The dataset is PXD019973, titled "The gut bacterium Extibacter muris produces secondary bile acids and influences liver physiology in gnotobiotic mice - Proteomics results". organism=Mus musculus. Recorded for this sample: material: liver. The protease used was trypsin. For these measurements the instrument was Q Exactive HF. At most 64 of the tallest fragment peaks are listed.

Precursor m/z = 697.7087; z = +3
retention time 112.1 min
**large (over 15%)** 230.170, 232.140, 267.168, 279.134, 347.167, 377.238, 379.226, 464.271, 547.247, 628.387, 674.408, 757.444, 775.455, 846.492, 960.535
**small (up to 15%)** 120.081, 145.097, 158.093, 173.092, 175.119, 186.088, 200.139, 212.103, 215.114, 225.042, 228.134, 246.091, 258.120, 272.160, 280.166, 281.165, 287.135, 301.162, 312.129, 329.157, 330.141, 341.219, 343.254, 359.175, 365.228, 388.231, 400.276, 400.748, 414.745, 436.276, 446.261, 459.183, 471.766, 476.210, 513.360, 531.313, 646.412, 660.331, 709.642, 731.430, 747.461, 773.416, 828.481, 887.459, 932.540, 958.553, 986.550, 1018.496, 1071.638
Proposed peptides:
* (tmt)-FSPLTANLMNLLAEN(deam)GR (near certain)
Chemical formula: C89[13C]4H152N23[15N]O28S
Monoisotopic mass: 2090.1033 Da
Precursor mass error: +0.5 ppm
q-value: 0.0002
Protein's organism: Mus musculus
Neutral mass: 2090.104 Da
Residues the ladder does not order: P3-L4
Marked peaks: 120.081: immonium F, 145.097: TA-CO internal, 158.093: y1-NH3, 173.092: TA internal, 175.119: y1, 186.088: AN internal, 200.139: NL-CO internal, 215.114: y2-NH3, 228.134: NL internal, 230.170: intact tag, 232.140: y2, 246.091: MN internal, 287.135: TAN internal, 329.157: y3-H2O, 330.141: y3-NH3, 341.219: NLL internal, 347.167: y3, 359.175: NLM internal, 377.238: b1, 436.276: a2, 446.261: b2-H2O, 459.183: y4-NH3, 464.271: b2, 476.210: y4, 547.247: y5, 646.412: a4, 660.331: y6, 674.408: b4, 747.461: a5, 757.444: b5-H2O, 773.416: y7, 775.455: b5, 828.481: b6-H2O, 846.492: b6, 887.459: y8, 932.540: a7, 960.535: b7, 1018.496: y9